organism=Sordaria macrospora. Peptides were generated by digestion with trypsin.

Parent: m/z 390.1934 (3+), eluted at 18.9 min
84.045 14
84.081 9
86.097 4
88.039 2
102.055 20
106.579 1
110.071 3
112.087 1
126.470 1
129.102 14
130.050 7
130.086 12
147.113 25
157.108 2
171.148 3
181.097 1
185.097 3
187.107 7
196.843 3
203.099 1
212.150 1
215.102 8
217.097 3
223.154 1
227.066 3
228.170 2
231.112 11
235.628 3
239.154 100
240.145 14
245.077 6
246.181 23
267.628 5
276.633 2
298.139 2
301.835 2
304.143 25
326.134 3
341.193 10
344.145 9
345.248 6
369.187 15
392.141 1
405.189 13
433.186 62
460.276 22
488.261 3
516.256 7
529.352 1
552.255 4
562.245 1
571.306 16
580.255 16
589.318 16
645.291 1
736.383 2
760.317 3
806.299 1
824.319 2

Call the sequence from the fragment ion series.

Taking the precursor at m/z 390.1934 with its charge of 3+, we get a neutral mass of 1167.558 Da.

y series, reading in from the C-terminus, initial value water plus a proton (19.018):
y1 147.113: +128.095 = K
y2 246.181: +99.068 = V
y3 345.248: +99.067 = V
y4 460.276: +115.028 = D
y5 589.318: +129.042 = E
y6 736.383: +147.065 = F
From the end of the y ladder to the whole peptide (MH+): 432.18 = a stretch that the mass alone does not identify

b ladder, starting at 1.007 for a proton, read from the N-terminus:
b2 304.143: +303.136 = perhaps M(+15.99) + R (order unknown)
b3 433.186: +129.043 = E
b4 580.255: +147.069 = F
b6 824.319: +244.064 = perhaps D + E (order unknown)
Beyond the last b ion, up to the whole peptide (MH+, less water): 326.24 = a stretch that the mass alone does not identify

These steps get as far as <gap 303.136>EFEDVVK, leaving the gaps open.

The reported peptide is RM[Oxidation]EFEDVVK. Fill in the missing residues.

303.136 Da is RM[Oxidation], whose residues add up to 303.137.
Whole peptide: calculated 1167.559 Da, measured 1167.558.

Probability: 0.99
Assignments:
ion	m/z
Imm-E-18	84.045
Imm-K-17	84.081
Imm-D	88.039
Imm-E	102.055
Imm-R-17	112.087
y1-18	129.102
y1-17	130.086
y1	147.113
int. DV-28	187.107
int. DV	215.102
b3(2+)	217.097
int. ED-18	227.066
y2-18	228.170
b2-64	240.145
int. ED	245.077
y2	246.181
b2	304.143
int. EDV-18	326.134
int. EDV	344.145
y3	345.248
b3-64	369.187
a3	405.189
b3	433.186
y4	460.276
b4-64	516.256
a4	552.255
b4-18	562.245
y5-18	571.306
b4	580.255
y5	589.318
y6	736.383
b6	824.319